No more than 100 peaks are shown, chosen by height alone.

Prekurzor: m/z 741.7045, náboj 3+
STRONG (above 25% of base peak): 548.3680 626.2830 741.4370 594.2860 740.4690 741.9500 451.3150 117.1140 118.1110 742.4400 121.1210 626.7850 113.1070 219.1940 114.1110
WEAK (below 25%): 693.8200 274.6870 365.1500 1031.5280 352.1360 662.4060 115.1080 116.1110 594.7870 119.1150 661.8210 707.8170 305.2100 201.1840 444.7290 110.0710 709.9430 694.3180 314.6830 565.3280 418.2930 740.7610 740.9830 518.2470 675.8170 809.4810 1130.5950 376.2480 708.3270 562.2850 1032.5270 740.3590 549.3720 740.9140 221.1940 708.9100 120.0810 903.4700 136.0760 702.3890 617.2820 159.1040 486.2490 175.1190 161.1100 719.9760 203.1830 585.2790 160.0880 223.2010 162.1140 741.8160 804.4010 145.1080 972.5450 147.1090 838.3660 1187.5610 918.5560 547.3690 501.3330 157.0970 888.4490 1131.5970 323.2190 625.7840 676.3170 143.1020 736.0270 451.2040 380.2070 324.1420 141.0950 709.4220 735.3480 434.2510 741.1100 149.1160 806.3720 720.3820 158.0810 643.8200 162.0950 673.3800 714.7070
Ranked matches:
1) [+304.2054]-LM[+15.9949]HGEM[+15.9949]TDYFNPK[+304.2054], near certain
Mods: an iTRAQ 8-plex tag on the N-terminus, oxidation on M2, oxidation on M6 and an iTRAQ 8-plex tag on K13
Precursor error: -2.0 ppm
Backbone bonds with an ion: 11 of 12
Source protein: SGNH hydrolase-type esterase domain-containing protein (PHATRDRAFT_bd1252, B7S3S6)
Location: 248-260
Explained peaks:
m/z 451.3150: y1
m/z 548.3680: y2
m/z 274.6870: y2^2
m/z 662.4060: y3
m/z 809.4810: y4
m/z 972.5450: y5
m/z 418.2930: b1
m/z 565.3280: b2
m/z 702.3890: b3
m/z 380.2070: b4^2
m/z 888.4490: b5
m/z 444.7290: b5^2
m/z 518.2470: b6^2
m/z 626.2830: b8^2
m/z 707.8170: b9^2
m/z 838.3660: b11^2
m/z 501.3330: b2-CH4SO
m/z 1187.5610: b8-CH4SO
m/z 617.2820: b8-H2O^2
m/z 736.0270: precursor-NH3^3
m/z 110.0710: imm(H)
m/z 136.0760: imm(Y)
m/z 305.2100: tag ion
m/z 113.1070: reporter
m/z 114.1110: reporter
m/z 115.1080: reporter
m/z 116.1110: reporter
m/z 117.1140: reporter
m/z 118.1110: reporter
m/z 119.1150: reporter
m/z 121.1210: reporter
m/z 549.3720: y2 iso1
m/z 626.7850: b8^2 iso1

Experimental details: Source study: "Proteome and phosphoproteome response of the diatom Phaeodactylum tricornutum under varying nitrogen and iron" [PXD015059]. Species of origin: Phaeodactylum tricornutum. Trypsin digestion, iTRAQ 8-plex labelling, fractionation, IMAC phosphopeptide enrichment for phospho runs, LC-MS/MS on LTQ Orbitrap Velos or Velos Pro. Experimental condition: material: cells. Cleaved with trypsin. Acquisition instrument: LTQ Orbitrap Velos.